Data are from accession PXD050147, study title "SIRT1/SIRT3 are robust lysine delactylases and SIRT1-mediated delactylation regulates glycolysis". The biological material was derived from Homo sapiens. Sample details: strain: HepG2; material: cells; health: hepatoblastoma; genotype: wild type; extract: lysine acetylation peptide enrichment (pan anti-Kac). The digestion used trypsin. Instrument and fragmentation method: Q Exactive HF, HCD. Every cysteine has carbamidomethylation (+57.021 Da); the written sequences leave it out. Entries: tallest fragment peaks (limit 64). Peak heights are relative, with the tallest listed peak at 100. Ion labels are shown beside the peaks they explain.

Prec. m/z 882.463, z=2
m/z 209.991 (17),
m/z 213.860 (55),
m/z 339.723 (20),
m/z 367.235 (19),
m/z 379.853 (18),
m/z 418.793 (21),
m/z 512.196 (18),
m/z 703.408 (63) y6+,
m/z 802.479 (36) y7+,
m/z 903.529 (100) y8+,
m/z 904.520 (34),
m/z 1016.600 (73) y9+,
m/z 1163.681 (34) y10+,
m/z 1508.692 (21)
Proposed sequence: ALADDDFLTVTGK(+42.01)TVR
Probability: 90%
Not ruled out: n/a
Cleavages seen: 5 of 15
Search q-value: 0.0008
From protein: DNA replication licensing factor MCM4 (MCM4, P33991)
Residues: 846-861
Measured neutral mass: 1762.911 Da
Order not shown by the fragments: A1-D6, T11-R16